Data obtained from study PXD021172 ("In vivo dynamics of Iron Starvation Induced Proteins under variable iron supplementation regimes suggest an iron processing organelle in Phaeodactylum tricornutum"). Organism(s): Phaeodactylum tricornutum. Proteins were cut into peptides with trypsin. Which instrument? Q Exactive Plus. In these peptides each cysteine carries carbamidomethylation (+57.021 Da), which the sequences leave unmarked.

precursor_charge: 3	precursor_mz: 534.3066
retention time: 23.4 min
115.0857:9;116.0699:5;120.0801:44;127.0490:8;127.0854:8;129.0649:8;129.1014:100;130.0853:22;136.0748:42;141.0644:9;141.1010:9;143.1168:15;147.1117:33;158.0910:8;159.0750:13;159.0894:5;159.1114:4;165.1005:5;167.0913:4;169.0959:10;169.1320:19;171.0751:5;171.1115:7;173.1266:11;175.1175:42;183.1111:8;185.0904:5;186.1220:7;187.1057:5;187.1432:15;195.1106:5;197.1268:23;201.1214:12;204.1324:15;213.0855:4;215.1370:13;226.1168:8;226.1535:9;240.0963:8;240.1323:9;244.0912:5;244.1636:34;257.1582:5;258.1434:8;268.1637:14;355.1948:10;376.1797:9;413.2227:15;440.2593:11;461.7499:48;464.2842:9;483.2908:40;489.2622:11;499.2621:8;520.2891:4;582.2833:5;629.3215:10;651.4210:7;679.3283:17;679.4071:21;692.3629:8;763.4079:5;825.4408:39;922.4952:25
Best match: KSPVAPVPPVQQEPK
How sure: secure, 99%
Other contenders: none in contention
Formula: C73H121N19O21
Monoisotopic mass: 1599.8984 Da
Mass error: -0.3 ppm
Intensity explained: 46%
Protein match: RRM domain-containing protein (PHATRDRAFT_43274, B7FR73)
Organism: Phaeodactylum tricornutum
Observed mass: 1599.898 Da
Identified fragments: 129.10: y1-18, 461.75: y8^2, 483.29: b5, 825.44: y7, 244.16: y2, 147.11: y1, 922.50: y8, 130.09: y1-17, 679.41: b7, 413.22: y7^2, 268.16: internal-PVA, 355.19: y3-18, 629.32: y5, 226.15: y2-18, 464.28: internal-PVAPV, 582.28: internal-PVQQE, 187.11: y3^2